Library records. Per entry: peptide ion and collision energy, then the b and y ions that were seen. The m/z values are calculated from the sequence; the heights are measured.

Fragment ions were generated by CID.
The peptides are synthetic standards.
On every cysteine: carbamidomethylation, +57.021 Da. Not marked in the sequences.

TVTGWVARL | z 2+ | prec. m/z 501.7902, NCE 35
201.123 24 b2
288.203 9 y2
302.171 9 b3
359.240 17 y3
401.732 27 y7++
436.243 74 b8++
451.266 5 y8++
458.309 32 y4
545.272 6 b5
644.388 20 y5
701.409 22 y6
715.377 5 b7
802.457 100 y7
871.478 7 b8

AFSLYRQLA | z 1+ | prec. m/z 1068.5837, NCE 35
419.229 1 b4
487.299 6 y4
582.292 8 b5
650.362 11 y5
738.393 100 b6
763.446 12 y6
850.478 14 y7
866.452 43 b7
979.536 60 b8
997.547 79 y8

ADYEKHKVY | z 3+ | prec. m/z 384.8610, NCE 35
182.081 5 y1
187.071 16 b2
273.655 6 y4++
281.150 3 y2
337.703 13 y5++
350.135 2 b3
372.669 3 b6++
402.224 5 y6++
409.245 2 y3
436.717 4 b7++
479.177 3 b4
483.756 100 y7++
486.251 9 b8++
541.269 56 y8++
546.303 9 y4
674.398 2 y5

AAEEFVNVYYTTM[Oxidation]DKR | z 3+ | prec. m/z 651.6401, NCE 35
272.124 4 b3
303.214 5 y2
401.167 7 b4
465.721 2 y7++
547.253 8 y8++
548.235 11 b5
596.787 7 y9++
703.343 50 y11++
767.372 2 y6
776.877 67 y12++
841.398 72 y13++
860.415 1 b8
889.901 1 b15++
905.919 100 y14++
930.435 2 y7
941.438 5 y15++
1093.498 2 y8

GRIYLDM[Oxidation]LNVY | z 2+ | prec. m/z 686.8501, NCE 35
281.150 3 y2
490.277 3 b4
546.779 10 b9++
596.313 100 b10++
603.361 5 b5
655.312 3 y5
658.339 2 y10++
718.388 2 b6
770.339 2 y6
865.424 2 b7
883.423 1 y7
978.508 4 b8
1092.551 8 b9
1191.619 2 b10

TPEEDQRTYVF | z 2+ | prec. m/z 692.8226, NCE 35
265.155 10 y2
328.150 3 b3
428.218 2 y3
457.193 4 b4
479.217 5 b8++
529.266 2 y4
560.749 52 b9++
572.220 13 b5
593.772 1 y9++
610.283 100 b10++
642.299 18 y10++
685.367 4 y5
813.425 15 y6
856.380 7 b7
928.452 8 y7
957.427 7 b8
1057.495 7 y8
1120.491 26 b9
1186.537 5 y9
1219.559 6 b10

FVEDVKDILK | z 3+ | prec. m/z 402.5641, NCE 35
147.113 2 y1
247.144 17 b2
358.239 100 y6++
373.281 3 y3
376.187 2 b3
415.753 1 y7++
417.206 1 b7++
480.274 54 y8++
488.308 4 y4
491.214 31 b4
529.808 30 y9++
616.403 1 y5

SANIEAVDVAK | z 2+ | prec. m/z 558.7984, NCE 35
218.150 3 y2
273.119 14 b3
317.218 3 y3
386.203 25 b4
432.245 23 y4
479.764 41 y9++
515.246 14 b5
531.314 15 y5
586.283 6 b6
602.351 34 y6
685.352 10 b7
731.393 100 y7
800.378 3 b8
844.477 20 y8
899.447 6 b9
958.520 20 y9
970.484 4 b10

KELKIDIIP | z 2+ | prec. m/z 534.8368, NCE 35
229.155 5 y2
258.145 1 b2
342.239 3 y3
364.221 4 b6++
371.229 6 b3
406.268 1 y7++
420.763 12 b7++
457.266 12 y4
477.305 100 b8++
499.324 6 b4
612.408 2 b5
698.445 1 y6
727.435 4 b6
811.529 1 y7
840.519 11 b7
940.571 4 y8
953.603 62 b8